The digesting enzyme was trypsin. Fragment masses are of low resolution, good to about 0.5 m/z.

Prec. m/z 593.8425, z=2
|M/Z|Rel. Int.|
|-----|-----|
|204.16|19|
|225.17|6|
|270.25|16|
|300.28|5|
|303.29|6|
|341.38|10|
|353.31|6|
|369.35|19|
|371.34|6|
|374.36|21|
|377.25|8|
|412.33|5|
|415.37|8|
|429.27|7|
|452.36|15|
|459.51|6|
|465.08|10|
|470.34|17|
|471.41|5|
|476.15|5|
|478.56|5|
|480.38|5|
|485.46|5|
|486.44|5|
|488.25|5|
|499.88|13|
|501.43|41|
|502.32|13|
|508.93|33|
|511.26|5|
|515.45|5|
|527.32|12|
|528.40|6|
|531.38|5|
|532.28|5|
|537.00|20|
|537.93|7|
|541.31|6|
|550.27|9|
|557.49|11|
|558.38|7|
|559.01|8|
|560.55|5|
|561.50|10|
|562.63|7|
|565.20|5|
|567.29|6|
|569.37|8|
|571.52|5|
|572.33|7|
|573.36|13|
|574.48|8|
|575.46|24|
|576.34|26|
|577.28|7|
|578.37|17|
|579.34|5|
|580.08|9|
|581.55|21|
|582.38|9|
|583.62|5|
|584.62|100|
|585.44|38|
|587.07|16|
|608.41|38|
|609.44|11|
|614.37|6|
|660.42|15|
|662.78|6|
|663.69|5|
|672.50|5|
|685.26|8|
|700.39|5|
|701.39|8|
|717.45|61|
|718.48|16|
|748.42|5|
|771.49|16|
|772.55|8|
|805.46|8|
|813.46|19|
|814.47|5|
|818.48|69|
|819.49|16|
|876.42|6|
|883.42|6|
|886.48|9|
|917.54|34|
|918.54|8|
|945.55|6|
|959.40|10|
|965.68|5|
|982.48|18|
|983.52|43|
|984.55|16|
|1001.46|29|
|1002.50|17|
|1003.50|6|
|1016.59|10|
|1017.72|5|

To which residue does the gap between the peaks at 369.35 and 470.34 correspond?
The spacing of 100.99 matches threonine (T), whose residue mass is 101.05.

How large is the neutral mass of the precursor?
That works out to 1185.670 Da: (m/z − 1.00728) × 2.

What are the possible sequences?
VAVVTGSAQGLGK
Estimated confidence: secure
Alternative assignments: none found

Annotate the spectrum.
- y2, 204.16
- y4, 374.36
- y5, 502.32
- y6, 573.36
- y7, 660.42
- y8, 717.45
- y9, 818.48
- y10, 917.54
- y11, 1016.59
- y11²⁺, 508.93
- b3, 270.25
- b4, 369.35
- b5, 470.34
- b6, 527.32
- b7, 614.37
- b9, 813.46
- b11, 983.52
- y3-NH3, 300.28
- y8-NH3, 700.39
- b5-H2O, 452.36
- b11-H2O, 965.68
- a4, 341.38
- p-H2O²⁺, 584.62
- b5 M+1, 471.41
- y8 M+1, 718.48
- b9 M+1, 814.47
- y9 M+1, 819.49
- y10 M+1, 918.54
- b11 M+1, 984.55
- y11 M+1, 1017.72

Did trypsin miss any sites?
No missed sites.

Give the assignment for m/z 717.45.
For m/z 717.45, the assignment is y8: the last 8 residues (GSAQGLGK), charge 1+.

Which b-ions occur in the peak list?
b3, b4, b5, b6, b7, b9 and b11.